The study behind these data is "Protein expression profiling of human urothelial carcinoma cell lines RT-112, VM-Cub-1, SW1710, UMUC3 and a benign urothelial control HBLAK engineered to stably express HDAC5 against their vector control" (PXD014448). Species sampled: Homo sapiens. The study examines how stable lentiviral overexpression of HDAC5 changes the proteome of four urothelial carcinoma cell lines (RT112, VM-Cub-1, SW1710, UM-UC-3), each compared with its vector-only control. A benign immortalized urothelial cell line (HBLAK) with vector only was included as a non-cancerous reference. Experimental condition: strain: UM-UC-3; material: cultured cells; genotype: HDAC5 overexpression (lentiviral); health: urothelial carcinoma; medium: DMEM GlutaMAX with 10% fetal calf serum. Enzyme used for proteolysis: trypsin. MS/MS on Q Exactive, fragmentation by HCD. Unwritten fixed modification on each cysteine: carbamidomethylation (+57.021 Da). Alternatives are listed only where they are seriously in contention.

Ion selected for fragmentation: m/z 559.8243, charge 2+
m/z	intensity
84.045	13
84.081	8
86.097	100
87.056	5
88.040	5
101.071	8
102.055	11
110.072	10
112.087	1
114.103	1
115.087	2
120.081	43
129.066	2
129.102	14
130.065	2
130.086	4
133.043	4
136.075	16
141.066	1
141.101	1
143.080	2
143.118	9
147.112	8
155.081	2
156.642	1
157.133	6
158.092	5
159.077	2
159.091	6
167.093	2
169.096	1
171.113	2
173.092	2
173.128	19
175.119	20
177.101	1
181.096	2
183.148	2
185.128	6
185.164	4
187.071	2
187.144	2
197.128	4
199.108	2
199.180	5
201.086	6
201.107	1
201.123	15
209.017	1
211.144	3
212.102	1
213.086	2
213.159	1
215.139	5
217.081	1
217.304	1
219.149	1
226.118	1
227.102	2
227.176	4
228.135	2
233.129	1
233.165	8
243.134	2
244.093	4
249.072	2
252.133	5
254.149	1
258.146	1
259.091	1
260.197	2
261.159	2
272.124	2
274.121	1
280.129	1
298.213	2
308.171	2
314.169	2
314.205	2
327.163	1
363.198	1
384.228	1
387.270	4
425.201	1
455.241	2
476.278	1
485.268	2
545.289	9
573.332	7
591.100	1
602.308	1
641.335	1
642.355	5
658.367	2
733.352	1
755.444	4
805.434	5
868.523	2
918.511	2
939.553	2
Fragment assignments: {"L/I immonium": 86.097, "R-17 immonium": 112.087, "F immonium": 120.081, "C(cam) immonium": 133.043, "y1-17": 158.092, "a2": 173.128, "y1": 175.119, "internal LP-28": 183.148, "internal IL-28": 199.180, "b2": 201.123, "internal LP": 211.144, "internal IL": 227.176, "internal LF-28": 233.165, "internal LF": 261.159, "internal CL": 274.121, "b3": 314.205, "y4": 545.289, "y5-17": 641.335, "y5": 658.367, "y6": 805.434, "y7": 918.511}
Candidate sequences:
* SILFLPCLR 95%
Modified residues: only the fixed ones
Calculated mass: 1117.6318 Da
Error: +2.0 ppm
Intensity explained: 49%
Cleavages seen: 5 of 8
Protein: STEAP1 protein (STEAP1, Q9UHE8)
Species: Homo sapiens
Observed mass: 1117.634 Da